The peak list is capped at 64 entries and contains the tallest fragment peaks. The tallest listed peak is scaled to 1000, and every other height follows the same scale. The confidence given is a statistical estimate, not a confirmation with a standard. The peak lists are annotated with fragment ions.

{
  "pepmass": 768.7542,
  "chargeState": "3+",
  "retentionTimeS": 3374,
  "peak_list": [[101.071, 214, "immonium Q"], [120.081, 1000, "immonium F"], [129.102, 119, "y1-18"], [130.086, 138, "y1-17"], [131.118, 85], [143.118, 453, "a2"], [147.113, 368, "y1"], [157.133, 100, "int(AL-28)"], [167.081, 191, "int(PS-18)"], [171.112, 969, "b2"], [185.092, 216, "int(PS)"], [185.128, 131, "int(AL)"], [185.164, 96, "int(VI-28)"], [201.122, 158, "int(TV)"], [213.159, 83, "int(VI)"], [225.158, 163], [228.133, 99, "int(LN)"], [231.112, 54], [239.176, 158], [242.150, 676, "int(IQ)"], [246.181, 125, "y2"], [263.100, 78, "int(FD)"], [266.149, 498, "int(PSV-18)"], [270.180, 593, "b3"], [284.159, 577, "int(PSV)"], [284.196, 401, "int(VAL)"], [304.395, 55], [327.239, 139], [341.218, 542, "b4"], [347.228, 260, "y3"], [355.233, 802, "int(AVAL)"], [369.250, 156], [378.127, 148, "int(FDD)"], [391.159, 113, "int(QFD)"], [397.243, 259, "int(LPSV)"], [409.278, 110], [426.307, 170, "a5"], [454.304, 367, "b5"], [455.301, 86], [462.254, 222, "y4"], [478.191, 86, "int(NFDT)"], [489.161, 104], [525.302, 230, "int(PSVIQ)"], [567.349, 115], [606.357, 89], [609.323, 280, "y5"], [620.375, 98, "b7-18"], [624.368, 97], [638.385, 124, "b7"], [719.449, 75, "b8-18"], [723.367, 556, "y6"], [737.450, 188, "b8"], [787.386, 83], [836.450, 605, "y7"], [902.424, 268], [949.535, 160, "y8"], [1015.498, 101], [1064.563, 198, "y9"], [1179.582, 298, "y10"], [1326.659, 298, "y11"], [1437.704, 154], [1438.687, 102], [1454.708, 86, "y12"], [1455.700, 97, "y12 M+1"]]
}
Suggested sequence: VAVALPSVIQFDDILNFDTVK
Probability correct: 99%
Calculated mass: 2303.2413 Da
Error: -0.2 ppm
Explained intensity: 86%
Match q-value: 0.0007
Source protein: Eukaryotic translation initiation factor 3 subunit M (PCOR1329_LOCUS39455, A0ABN9TIM8)
Residues: 242-262

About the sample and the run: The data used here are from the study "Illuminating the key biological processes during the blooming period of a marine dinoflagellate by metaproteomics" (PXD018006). The sample was prepared from Prorocentrum donghaiense. Conditions of this sample: material: cells (field phytoplankton); setting: coastal sea, dinoflagellate bloom area; extract: tryptic peptides, high-pH reversed-phase fraction. Proteolysis: trypsin. For these measurements the instrument was Q Exactive HF and fragmentation was done by HCD.